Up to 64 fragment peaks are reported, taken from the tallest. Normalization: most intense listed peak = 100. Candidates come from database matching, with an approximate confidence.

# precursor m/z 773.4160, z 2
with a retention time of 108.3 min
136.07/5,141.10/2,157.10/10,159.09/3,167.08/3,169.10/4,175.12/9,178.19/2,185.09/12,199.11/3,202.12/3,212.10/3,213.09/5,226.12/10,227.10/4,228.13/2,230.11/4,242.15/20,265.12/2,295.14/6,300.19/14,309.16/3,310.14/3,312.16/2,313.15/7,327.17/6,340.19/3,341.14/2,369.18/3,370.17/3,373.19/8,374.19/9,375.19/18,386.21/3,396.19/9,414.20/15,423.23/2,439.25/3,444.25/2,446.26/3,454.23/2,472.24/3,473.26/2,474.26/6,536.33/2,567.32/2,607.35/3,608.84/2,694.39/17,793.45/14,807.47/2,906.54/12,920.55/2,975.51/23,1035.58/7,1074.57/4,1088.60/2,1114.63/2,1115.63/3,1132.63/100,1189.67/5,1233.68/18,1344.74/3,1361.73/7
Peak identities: 175.12 = y1 +R; 423.23 = y3 +TF; 694.39 = y6 +SAL; 793.45 = y7 +V; 906.54 = y8 +L; 1035.58 = y9 +E; 1132.63 = y10 +P; 1233.68 = y11 +T; 1361.73 = y12 +Q; 185.09 = b2 +SP; 313.15 = b3 +Q; 414.20 = b4 +T; 1114.63 = y10-H2O; 167.08 = b2-H2O; 295.14 = b3-H2O; 396.19 = b4-H2O; 157.10 = a2; 199.11 = internal TP; 202.12 = internal QT-CO; 212.10 = internal QT-H2O; 226.12 = internal PQ; 227.10 = internal PE; 230.11 = internal QT; 300.19 = internal LVS; 309.16 = internal PQT-H2O; 327.17 = internal PQT; 340.19 = internal PEL; 439.25 = internal PELV; 1115.63 = y10-H2O M+1
Top hit: SPQTPELVSALTFR
ID confidence: 0.99
Could also be: none in contention
Modified residues: none | Error: -1.6 ppm | Share of listed intensity explained: 65% | From protein: Constitutive coactivator of PPAR-gamma-like protein 2 (FAM120C, Q9NX05) | Protein positions: 703-716 | Species: Homo sapiens | Observed mass: 1544.817 Da | Residues whose order the peaks leave open: S1-P2, S9-L11, T12-F13

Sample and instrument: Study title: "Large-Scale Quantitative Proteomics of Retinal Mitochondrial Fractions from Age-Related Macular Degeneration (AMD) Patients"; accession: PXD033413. Species of origin: Homo sapiens. The sample: material: retinal pigment epithelium, organelle-enriched fraction; clinical group: early AMD (Minnesota Grading System stage 2). Digestion of the proteins employed trypsin. The spectra were recorded on Orbitrap Fusion Lumos.